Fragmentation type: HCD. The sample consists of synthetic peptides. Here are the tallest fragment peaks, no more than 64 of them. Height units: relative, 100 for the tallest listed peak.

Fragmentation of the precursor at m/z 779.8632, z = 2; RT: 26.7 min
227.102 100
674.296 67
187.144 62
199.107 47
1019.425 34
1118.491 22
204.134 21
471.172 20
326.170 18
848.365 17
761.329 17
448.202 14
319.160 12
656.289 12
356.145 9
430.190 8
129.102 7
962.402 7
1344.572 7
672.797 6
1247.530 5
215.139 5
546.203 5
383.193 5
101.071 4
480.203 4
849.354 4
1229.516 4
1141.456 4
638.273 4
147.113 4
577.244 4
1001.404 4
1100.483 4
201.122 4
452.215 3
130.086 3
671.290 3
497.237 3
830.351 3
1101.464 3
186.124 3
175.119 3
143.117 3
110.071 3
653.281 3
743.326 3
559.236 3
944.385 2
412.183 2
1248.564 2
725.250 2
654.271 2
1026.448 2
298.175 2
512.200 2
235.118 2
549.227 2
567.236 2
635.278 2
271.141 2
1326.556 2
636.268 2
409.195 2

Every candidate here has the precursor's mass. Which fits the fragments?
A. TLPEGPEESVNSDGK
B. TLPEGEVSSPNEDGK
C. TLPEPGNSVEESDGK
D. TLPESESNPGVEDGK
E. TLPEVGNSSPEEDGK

The answer is TLPEVGNSSPEEDGK, option E. Compare the matched b and y ions: 8 for A, 9 for B, 8 for C, 9 for D and 14 for E.

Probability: 99%
Ions assigned: 227.102 (internal-PE) | 674.296 (y(6)) | 187.144 (a(2)) | 199.107 (internal-PE-CO) | 1019.425 (y(10)) | 1118.491 (y(11)) | 204.134 (y(2)) | 471.172 (internal-PEED) | 326.170 (internal-PEV) | 848.365 (y(8)) | 761.329 (y(7)) | 448.202 (y(4)) | 319.160 (y(3)) | 656.289 (y(6)-H2O) | 356.145 (internal-PEE) | 430.190 (y(4)-H2O) | 129.102 (y(1)-H2O) | 962.402 (y(9)) | 672.797 (y(13)(2+)) | 1247.530 (y(12)) | 215.139 (b(2)) | 383.193 (internal-PEVG) | 1229.516 (y(12)-H2O) | 147.113 (y(1)) | 577.244 (y(5)) | 1001.404 (y(10)-H2O) | 1100.483 (y(11)-H2O) | 130.086 (y(1)-NH3) | 497.237 (internal-PEVGN) | 830.351 (y(8)-H2O) | 1101.464 (y(11)-NH3) | 186.124 (y(2)-H2O) | 559.236 (y(5)-H2O) | 944.385 (y(9)-H2O) | 271.141 (internal-VGN)